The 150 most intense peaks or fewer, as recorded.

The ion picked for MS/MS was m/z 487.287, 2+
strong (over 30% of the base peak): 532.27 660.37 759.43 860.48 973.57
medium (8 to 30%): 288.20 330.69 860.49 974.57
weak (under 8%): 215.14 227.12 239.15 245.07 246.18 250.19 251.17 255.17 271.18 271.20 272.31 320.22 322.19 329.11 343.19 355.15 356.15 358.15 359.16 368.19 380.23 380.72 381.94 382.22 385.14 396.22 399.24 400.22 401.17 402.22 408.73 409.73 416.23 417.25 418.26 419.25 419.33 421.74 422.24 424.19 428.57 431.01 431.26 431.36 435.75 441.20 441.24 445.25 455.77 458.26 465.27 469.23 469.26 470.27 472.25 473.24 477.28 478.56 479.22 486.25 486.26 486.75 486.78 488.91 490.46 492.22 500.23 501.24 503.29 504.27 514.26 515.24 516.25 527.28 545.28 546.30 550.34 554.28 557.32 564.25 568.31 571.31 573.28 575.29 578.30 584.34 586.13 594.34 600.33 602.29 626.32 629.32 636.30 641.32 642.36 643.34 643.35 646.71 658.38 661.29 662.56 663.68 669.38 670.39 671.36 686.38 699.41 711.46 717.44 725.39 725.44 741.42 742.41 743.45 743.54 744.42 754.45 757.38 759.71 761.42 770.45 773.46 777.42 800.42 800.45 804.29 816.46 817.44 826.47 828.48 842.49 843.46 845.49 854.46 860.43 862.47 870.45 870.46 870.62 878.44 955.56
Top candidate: ITVKDEIR (secure, 99%)
Modified residues: none
Elemental formula: C42H76N12O14
Share of listed intensity explained: 73%
Bonds covered: 6 of 7
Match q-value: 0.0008
Protein match: Phosphoenolpyruvate carboxylase (ppc, Q9A871)
Location: 208-215
Taxon: Caulobacter vibrioides
Fragment assignments: b2 (215.14); DE internal (245.07); y2-17 (271.18); y2 (288.20); y5^2 (330.69); VKD internal (343.19); y6^2 (380.23); y6^2 M+1 (380.72); y3-18 (399.24); y3-17 (400.22); y3 (417.25); y7-18^2 (421.74); y7-18^2 M+1 (422.24); y4-18 (514.26); y4-17 (515.24); y4 (532.27); b5 (557.32); y5-18 (642.36); y5-17 (643.34); a6 (658.38); y5 (660.37); b6 (686.38); y6-18 (741.42); y6-17 (742.41); y6 (759.43); y7-17 (843.46); y7 (860.48); prec (973.57); prec M+1 (974.57)

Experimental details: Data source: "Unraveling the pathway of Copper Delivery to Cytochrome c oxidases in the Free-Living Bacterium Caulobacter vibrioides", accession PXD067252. The sample was sourced from Caulobacter vibrioides NA1000. The sample: strain: NA1000; material: whole cells. The proteins were cleaved with trypsin. The instrument was timsTOF Pro.